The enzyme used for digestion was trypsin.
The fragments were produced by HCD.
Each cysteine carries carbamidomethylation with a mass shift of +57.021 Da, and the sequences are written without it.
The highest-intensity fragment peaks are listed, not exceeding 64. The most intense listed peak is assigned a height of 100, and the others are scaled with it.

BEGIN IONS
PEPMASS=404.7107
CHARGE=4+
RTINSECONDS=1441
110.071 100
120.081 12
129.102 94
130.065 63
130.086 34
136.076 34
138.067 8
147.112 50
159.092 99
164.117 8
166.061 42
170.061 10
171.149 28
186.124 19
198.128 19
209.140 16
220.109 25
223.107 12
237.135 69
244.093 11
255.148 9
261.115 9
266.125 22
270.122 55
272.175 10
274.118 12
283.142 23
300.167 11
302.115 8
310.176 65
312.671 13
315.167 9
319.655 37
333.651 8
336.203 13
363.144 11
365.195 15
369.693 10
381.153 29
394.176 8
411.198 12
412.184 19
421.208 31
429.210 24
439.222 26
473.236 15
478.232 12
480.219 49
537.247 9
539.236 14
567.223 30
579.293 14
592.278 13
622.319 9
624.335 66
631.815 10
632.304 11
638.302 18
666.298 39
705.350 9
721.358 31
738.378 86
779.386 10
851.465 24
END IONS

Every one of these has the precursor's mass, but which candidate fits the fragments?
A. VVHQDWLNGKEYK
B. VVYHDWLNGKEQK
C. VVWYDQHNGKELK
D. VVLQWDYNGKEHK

Answer: A

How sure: 99%
Ions assigned: y1 147.112, y2 310.176, y3 439.222, y3(2+) 220.109, y5 624.335, y5(2+) 312.671, y6 738.378, y6(2+) 369.693, y7 851.465, y11(3+) 473.236, b3 336.203, b5 579.293, y1-H2O 129.102, y1-NH3 130.086, y3-H2O 421.208, y6-NH3 721.358, y10-H2O(2+) 631.815, y10-NH3(2+) 632.304, a2 171.149, internal GK 186.124, internal VH-CO 209.140, internal VH 237.135, internal QD 244.093, internal HQ 266.125, internal DW-CO 274.118, internal NGK 300.167, internal DW 302.115, internal GKE 315.167, internal VHQ 365.195, internal HQD 381.153, internal NGKE 429.210, internal GKEY 478.232, internal VHQD 480.219, imm. H 110.071, imm. Y 136.076, imm. W 159.092